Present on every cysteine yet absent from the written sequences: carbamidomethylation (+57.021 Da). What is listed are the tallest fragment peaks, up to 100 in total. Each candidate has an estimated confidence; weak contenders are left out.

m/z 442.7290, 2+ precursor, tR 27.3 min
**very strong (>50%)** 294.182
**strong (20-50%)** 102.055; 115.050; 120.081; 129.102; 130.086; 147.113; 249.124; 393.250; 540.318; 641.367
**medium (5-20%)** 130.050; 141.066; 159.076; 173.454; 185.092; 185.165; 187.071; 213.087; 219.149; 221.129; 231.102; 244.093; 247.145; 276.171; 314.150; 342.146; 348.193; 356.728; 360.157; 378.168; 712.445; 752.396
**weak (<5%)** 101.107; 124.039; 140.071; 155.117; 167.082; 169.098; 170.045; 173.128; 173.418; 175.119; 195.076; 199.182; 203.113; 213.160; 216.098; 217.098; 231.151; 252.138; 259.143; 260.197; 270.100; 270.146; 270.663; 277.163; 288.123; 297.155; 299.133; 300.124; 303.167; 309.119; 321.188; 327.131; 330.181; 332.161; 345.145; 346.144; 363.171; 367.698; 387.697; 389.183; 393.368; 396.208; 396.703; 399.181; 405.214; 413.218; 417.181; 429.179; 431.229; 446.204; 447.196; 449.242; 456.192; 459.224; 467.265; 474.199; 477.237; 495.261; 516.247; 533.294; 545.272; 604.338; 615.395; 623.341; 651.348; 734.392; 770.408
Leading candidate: GGETFVFK
Posterior probability: 0.99
Also possible: none
Chemical formula: C42H61N9O12
Monoisotopic mass: 883.4440 Da
Error: -0.6 ppm
Bonds covered: 6 of 7
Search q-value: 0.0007
Measured neutral mass: 883.443 Da
Stretches of unproven order: none
Ion assignments: y1 at 147.113 | y2 at 294.182 | y3 at 393.250 | y4 at 540.318 | y4++ at 270.663 | y5 at 641.367 | y5++ at 321.188 | y6 at 770.408 | b2 at 115.050 | b3 at 244.093 | b4 at 345.145 | y1-H2O at 129.102 | y1-NH3 at 130.086 | y2-H2O at 276.171 | y6-H2O at 752.396 | y7-H2O++ at 405.214 | b4-H2O at 327.131 | b5-H2O at 474.199 | a3 at 216.098 | GE-CO internal at 159.076 | GE internal at 187.071 | FV-CO internal at 219.149 | TF-CO internal at 221.129 | FV internal at 247.145 | TF internal at 249.124 | TFV-H2O internal at 330.181 | TFV internal at 348.193 | ETF-H2O internal at 360.157 | ETF internal at 378.168 | ETFV internal at 477.237 | TFVF internal at 495.261 | imm(K) at 101.107 | imm(E) at 102.055 | imm(F) at 120.081

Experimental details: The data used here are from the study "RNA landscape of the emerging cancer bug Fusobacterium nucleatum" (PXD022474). The analysed material came from Fusobacterium nucleatum subsp. nucleatum ATCC 23726. Sample conditions: strain: ATCC 23726. Digestion: trypsin. Acquired on Orbitrap Fusion with HCD.